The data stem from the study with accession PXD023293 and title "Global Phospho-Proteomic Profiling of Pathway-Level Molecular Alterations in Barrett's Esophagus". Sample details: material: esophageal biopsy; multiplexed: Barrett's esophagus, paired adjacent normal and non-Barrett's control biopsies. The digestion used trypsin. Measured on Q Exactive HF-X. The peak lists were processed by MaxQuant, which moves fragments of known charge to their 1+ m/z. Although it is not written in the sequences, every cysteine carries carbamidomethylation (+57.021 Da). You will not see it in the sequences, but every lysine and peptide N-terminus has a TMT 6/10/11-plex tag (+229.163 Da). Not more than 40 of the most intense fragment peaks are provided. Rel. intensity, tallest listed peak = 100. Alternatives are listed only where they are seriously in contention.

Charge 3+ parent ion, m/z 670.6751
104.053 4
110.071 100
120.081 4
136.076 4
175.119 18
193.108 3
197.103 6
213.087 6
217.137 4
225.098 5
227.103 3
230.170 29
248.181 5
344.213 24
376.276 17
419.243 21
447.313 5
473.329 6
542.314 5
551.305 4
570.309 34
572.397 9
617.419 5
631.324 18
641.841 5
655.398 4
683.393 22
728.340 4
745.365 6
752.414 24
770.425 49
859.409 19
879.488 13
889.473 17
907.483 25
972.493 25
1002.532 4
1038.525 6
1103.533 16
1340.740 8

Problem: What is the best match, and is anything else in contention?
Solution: NPEISHMLNNPDIMR
Probability correct: 99%

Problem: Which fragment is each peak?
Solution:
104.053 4 imm. M
110.071 100 imm. H
120.081 4 ?
136.076 4 ?
175.119 18 y1
193.108 3 ?
197.103 6 internal SH-CO
213.087 6 internal PD
217.137 4 ?
225.098 5 internal SH
227.103 3 internal PE
230.170 29 whole tag
248.181 5 ?
344.213 24 b1
376.276 17 ?
419.243 21 y3
447.313 5 ?
473.329 6 ?
542.314 5 a3
551.305 4 ?
570.309 34 b3
572.397 9 ?
617.419 5 ?
631.324 18 y5
641.841 5 ?
655.398 4 a4
683.393 22 b4
728.340 4 y6-NH3
745.365 6 y6
752.414 24 b5-H2O
770.425 49 b5
859.409 19 y7
879.488 13 a6
889.473 17 b6-H2O
907.483 25 b6
972.493 25 y8
1002.532 4 ?
1038.525 6 b7
1103.533 16 y9
1340.740 8 ?

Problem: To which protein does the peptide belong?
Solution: Ubiquilin-1 (UBQLN1, Q9UMX0), residues 222 to 236.